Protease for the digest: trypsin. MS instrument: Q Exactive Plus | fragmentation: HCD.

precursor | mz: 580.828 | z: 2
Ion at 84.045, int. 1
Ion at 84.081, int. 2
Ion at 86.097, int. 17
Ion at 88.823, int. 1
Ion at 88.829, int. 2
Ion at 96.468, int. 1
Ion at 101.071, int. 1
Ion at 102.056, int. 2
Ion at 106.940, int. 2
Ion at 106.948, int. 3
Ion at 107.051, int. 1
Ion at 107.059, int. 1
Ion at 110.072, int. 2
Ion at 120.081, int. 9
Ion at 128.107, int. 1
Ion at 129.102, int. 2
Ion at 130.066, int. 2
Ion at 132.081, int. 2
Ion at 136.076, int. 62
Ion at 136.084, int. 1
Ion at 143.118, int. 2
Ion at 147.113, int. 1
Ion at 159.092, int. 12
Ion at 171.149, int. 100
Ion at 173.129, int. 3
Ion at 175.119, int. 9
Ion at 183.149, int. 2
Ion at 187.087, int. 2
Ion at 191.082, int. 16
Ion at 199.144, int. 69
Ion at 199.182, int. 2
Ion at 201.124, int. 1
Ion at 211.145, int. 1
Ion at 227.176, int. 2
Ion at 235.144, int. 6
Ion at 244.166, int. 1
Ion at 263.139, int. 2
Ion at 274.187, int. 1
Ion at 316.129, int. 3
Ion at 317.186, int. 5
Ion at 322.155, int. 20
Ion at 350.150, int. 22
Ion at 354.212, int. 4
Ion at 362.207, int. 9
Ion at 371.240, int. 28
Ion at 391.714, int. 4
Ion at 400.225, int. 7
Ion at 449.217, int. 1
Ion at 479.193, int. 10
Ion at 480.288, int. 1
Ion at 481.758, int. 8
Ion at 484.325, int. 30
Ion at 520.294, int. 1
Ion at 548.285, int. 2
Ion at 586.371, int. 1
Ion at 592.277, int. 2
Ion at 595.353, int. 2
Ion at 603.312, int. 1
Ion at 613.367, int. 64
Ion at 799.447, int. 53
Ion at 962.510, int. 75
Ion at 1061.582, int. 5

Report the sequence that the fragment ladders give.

A precursor at m/z 580.828 with charge 2+ means a neutral mass of 1159.641 Da.

Series: y; read from: C-terminus; start: water plus a proton (19.018):
y1 175.119: +156.101 = R
y2 274.187: +99.068 = V
y3 371.240: +97.053 = P
y4 484.325: +113.085 = L/I
y5 613.367: +129.042 = E
y6 799.447: +186.080 = W
y7 962.510: +163.063 = Y
y8 1061.582: +99.072 = V
Gap from the last y ion to MH+: 99.07 = V

b series from the N-terminal end, starting value H+ (1.007):
b2 199.144: +198.137 = possibly V + V
b3 362.207: +163.063 = Y
b4 548.285: +186.078 = W

Match = VVYWEIPVR, mass (calc.) = 1159.639 Da. The mass differences alone cannot distinguish L from I.

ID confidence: 99%
Fragment matches: 175.12 (y1), 274.19 (y2), 371.24 (y3), 484.33 (y4), 613.37 (y5), 799.45 (y6), 400.23 (y6++), 962.51 (y7), 481.76 (y7++), 1061.58 (y8), 199.14 (b2), 362.21 (b3), 548.29 (b4), 354.21 (y3-NH3), 595.35 (y5-H2O), 391.71 (y6-NH3++), 171.15 (a2), 520.29 (a4), 183.15 (int(IP-CO)), 211.15 (int(IP)), 235.14 (int(VY-CO)), 263.14 (int(VY)), 316.13 (int(WE)), 322.16 (int(YW-CO)), 350.15 (int(YW)), 449.22 (int(VYW)), 479.19 (int(YWE)), 592.28 (int(YWEI)), 84.05 (imm(E-H2O)), 86.10 (imm(L/I)), 102.06 (imm(E)), 136.08 (imm(Y)), 159.09 (imm(W))